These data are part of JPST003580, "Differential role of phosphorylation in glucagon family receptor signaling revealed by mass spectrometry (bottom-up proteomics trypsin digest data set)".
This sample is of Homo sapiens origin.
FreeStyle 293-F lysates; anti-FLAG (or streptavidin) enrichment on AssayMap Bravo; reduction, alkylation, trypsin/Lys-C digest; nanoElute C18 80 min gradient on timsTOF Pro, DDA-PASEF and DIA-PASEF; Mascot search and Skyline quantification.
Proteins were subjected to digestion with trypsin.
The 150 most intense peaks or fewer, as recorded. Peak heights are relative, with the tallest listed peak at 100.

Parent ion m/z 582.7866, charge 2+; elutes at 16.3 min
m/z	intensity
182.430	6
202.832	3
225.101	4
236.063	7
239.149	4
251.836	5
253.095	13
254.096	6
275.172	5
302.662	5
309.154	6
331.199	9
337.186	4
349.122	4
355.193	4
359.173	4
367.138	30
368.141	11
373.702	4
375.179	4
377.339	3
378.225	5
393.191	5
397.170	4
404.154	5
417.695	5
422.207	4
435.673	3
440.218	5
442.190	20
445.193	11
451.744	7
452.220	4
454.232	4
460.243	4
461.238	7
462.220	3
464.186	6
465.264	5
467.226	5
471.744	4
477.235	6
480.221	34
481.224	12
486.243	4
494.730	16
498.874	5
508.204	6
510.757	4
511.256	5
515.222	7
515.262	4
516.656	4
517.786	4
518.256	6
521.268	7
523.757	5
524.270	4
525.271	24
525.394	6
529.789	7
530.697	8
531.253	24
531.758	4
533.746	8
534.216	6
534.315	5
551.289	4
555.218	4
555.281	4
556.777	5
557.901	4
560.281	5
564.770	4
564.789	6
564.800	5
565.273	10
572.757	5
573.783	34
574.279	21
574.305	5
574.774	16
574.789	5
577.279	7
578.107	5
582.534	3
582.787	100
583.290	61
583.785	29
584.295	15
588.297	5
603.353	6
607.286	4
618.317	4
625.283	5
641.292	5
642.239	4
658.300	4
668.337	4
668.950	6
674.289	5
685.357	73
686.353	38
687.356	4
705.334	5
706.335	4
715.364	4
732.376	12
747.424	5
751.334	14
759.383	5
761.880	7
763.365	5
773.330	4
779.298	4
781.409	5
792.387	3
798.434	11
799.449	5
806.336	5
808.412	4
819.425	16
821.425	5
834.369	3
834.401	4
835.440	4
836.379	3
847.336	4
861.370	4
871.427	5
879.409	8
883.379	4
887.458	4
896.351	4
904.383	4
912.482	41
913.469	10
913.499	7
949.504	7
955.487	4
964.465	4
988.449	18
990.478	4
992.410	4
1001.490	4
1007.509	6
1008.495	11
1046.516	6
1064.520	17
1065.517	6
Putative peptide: DHNIPQESPK (near certain)
Chemical formula: C49H77N15O18; Matched intensity: 38%; Bond coverage: 7 of 9
Annotation: 331.199 y3+; 460.243 y4+; 588.297 y5+; 685.357 y6+; 798.434 y7+; 912.482 y8+; 525.271 y9++; 253.095 b2+; 367.138 b3+; 480.221 b4+; 577.279 b5+; 705.334 b6+; 834.369 b7+; 417.695 b7++; 668.337 y6-NH3+; 781.409 y7-NH3+; 349.122 b3-H2O+; 904.383 b8-NH3+; 225.101 a2+; 573.783 precursor-H2O++; 582.787 precursor++; 368.141 b3+ M+1; 481.224 b4+ M+1; 583.290 precursor++ M+1; 706.335 b6+ M+1